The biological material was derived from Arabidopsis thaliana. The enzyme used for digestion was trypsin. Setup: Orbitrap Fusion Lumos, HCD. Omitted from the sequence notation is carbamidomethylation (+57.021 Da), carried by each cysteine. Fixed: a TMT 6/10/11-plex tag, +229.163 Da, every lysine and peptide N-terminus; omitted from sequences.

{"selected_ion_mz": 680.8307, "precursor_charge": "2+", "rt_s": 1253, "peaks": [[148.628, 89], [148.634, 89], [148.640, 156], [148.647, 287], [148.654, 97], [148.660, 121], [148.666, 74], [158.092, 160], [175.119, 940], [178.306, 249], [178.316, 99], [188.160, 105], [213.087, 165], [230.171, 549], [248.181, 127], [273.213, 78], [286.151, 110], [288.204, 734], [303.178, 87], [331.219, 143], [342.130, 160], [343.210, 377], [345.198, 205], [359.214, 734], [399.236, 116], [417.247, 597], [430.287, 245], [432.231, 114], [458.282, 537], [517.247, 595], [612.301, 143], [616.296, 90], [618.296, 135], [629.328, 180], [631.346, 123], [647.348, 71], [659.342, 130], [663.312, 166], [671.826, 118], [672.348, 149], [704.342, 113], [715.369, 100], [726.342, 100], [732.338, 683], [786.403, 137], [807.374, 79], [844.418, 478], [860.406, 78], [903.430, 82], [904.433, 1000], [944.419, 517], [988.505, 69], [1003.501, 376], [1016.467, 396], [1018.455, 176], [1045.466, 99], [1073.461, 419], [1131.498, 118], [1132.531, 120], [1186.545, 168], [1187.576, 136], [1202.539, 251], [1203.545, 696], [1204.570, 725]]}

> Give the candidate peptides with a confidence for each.
1. DGDTNPDEIR (prob. 99%)

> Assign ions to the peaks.
175.119: y1, 288.204: y2, 732.338: b5, 417.247: y3, 517.247: b3, 230.171: intact tag, 944.419: b7, 844.418: y7, 1073.461: b8, 1016.467: y9, 345.198: b1, 629.328: y5, 1186.545: b9, 213.087: int PD, 342.130: int PDE, 158.092: y1-NH3, 612.301: y5-NH3, 618.296: b4, 671.826: parent-H2O^2, 399.236: y3-H2O, 704.342: a5, 726.342: y6-NH3, 1045.466: a8
Likely interfering peptide: EVPCATTAQR/2 at m/z 681.36, with 303.178: y2, 458.282: b2, 647.348: y6, 715.369: b4, 786.403: b5, 807.374: y7, 904.433: y8, 988.505: b7, 1003.501: y9